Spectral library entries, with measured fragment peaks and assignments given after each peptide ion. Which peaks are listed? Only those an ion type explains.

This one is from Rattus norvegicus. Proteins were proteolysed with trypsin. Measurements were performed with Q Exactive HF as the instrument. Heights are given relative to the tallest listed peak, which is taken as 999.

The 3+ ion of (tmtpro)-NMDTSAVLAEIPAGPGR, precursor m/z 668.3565
[175.119,100] [y1]
[185.128,61] [int(LA)]
[201.087,43] [int(AE)]
[305.215,77] [whole tag]
[314.171,64] [int(LAE)]
[369.188,62] [y4-NH3]
[386.215,70] [y4]
[457.252,56] [y5]
[537.277,106] [y6-NH3]
[550.298,103] [b2]
[554.305,999] [y6]
[665.324,259] [b3]
[748.362,87] [b4-H2O]
[766.372,149] [b4]
[796.432,347] [y8]
[835.394,517] [b5-H2O]
[853.404,216] [b5]
[867.469,489] [y9]
[896.447,72] [a6]
[906.431,461] [b6-H2O]
[924.442,865] [b6]
[980.553,314] [y10]
[1023.510,505] [b7]
[1079.621,64] [y11]
[1136.593,69] [b8]
Estimated confidence: 99%

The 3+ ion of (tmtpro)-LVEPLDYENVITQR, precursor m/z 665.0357
[136.076,341] [immonium Y]
[175.119,90] [y1]
[183.149,88] [int(PL-CO)]
[186.124,24] [int(NV-CO)]
[211.144,34] [int(PL)]
[214.119,19] [int(NV)]
[226.082,14] [int(EN-H2O)]
[227.103,15] [int(EP)]
[229.118,13] [int(VE)]
[230.113,18] [int(TQ)]
[244.093,19] [int(EN)]
[251.102,71] [int(DY-CO)]
[265.118,27] [int(YE-CO)]
[279.097,26] [int(DY)]
[286.151,28] [y2-NH3]
[293.113,37] [int(YE)]
[303.177,36] [y2]
[305.214,35] [whole tag]
[326.171,236] [int(VEP)]
[387.199,32] [y3-NH3]
[390.304,45] [a1]
[404.225,157] [y3]
[407.156,23] [int(YEN)]
[418.298,217] [b1]
[489.372,21] [a2]
[500.282,14] [y4-NH3]
[517.310,267] [y4]
[517.366,284] [b2]
[616.378,106] [y5]
[618.277,18] [int(PLDYE)]
[618.415,58] [a3]
[646.409,999] [b3]
[713.393,33] [y6-NH3]
[730.421,315] [y6]
[743.462,46] [b4]
[828.551,23] [a5]
[842.437,36] [y7-NH3]
[856.546,77] [b5]
[859.463,209] [y7]
[953.562,25] [b6-H2O]
[971.573,341] [b6]
[1005.501,30] [y8-NH3]
[1022.526,197] [y8]
[1119.542,17] [y9-H2O]
[1120.528,52] [y9-NH3]
[1134.638,22] [b7]
[1137.553,298] [y9]
[1250.638,54] [y10]
[1263.677,14] [b8]
[1347.692,35] [y11]
Estimated confidence: 99%